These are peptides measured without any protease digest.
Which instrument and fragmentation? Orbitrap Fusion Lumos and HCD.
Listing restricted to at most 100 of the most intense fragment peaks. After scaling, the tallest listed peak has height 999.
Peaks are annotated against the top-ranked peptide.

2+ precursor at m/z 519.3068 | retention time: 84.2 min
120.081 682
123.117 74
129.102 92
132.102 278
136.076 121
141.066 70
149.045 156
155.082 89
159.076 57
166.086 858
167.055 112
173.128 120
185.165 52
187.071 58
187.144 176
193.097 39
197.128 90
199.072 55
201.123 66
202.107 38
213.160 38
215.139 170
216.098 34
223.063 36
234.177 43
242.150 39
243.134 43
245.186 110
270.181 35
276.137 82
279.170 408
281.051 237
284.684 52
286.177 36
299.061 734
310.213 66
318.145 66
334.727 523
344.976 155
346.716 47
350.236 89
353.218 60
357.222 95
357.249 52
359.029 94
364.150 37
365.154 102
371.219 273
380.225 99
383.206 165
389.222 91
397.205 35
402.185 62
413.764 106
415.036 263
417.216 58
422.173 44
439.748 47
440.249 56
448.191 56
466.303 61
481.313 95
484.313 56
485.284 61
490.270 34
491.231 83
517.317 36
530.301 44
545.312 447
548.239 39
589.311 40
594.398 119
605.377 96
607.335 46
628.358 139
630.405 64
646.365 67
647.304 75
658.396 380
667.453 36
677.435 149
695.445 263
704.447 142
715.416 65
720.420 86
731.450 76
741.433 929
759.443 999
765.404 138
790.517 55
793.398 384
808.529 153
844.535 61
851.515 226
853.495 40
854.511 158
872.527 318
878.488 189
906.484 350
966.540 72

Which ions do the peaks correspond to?
166.086 = y1 +F; 279.170 = y2 +L; 276.137 = b2 +KM[+15.9949]; 389.222 = b3 +I; 545.312 = b5 +GV; 658.396 = b6 +L; 759.443 = b7 +T; 872.527 = b8 +L; 481.313 = b5-CH4SO; 594.398 = b6-CH4SO; 695.445 = b7-CH4SO; 741.433 = b7-H2O; 371.219 = b7-H2O 2+; 808.529 = b8-CH4SO; 854.511 = b8-H2O; 517.317 = a5; 630.405 = a6; 731.450 = a7; 844.535 = a8; 270.181 = internal IGV; 318.145 = internal M[+15.9949]IG; 417.216 = internal M[+15.9949]IGV; 120.081 = immonium F

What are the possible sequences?
1. KM[+15.9949]IGVLTLF (confident)

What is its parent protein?
Phosphatidylcholine translocator ABCB4 (ABCB4, P21439), residues 38 to 46.

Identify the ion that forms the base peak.
The peak at m/z 759.443 is the ion b7, which here means the first 7 residues (KMIGVLT), charge 1+.

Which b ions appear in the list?
b2, b3, b5, b6, b7 and b8.

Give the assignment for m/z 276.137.
The ion observed at m/z 276.137 is b2. It represents the first 2 residues (KM), charge 1+.